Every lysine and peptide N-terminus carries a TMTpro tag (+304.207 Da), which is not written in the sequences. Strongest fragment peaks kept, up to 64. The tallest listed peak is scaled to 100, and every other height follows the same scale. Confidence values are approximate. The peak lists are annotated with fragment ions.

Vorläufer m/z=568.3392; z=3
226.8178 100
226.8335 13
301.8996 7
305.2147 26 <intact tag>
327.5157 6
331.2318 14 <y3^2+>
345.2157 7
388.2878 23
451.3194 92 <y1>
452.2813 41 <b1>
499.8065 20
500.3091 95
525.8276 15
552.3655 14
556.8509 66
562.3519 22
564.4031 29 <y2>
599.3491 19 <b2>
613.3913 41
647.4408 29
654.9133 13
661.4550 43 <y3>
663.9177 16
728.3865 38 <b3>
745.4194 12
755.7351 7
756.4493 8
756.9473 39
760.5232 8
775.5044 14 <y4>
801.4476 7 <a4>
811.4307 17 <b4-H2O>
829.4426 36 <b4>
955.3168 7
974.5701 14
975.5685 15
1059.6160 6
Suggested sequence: FFETVNPLK (confident, 99%)
Mods: only the fixed ones | Formula: C69[13C]14H129N13[15N]4O20 | Intensity explained: 38% | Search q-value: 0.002

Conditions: Proteins were digested with trypsin. For these measurements the instrument was Orbitrap Fusion Lumos.